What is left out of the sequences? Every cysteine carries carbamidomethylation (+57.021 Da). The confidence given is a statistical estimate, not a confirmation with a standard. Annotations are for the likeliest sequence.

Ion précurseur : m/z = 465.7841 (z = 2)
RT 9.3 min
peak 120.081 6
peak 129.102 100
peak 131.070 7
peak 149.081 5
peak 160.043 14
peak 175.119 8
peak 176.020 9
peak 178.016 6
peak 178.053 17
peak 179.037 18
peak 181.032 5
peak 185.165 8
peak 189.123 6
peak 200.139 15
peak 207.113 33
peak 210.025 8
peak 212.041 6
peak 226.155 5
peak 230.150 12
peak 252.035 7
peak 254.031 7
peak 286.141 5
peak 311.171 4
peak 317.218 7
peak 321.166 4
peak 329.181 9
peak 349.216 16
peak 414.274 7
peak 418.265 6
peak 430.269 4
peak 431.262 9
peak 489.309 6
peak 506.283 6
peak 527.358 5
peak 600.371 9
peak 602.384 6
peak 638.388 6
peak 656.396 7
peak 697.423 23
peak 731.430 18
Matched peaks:
mz,ion
189.123,y2
200.139,b2
311.171,b3-18
317.218,y3
329.181,b3
418.265,y4
430.269,y8(2+)
602.384,y6
731.430,y7
Hits:
- AKELATKLG (confidence 99%)
Mods: none
Elemental formula: C41H75N11O13
Theoretical neutral mass: 929.5546 Da
Error: -1.0 ppm
Backbone bonds with an ion: 6 of 8
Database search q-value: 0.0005
Observed mass: 929.554 Da
Residues whose order the peaks leave open: L4-A5, L8-G9

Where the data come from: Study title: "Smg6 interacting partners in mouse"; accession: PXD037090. The biological source of the sample is Mus musculus. Proteins were cut into peptides with trypsin. Tandem mass spectra were obtained on LTQ Orbitrap Elite by means of HCD fragmentation.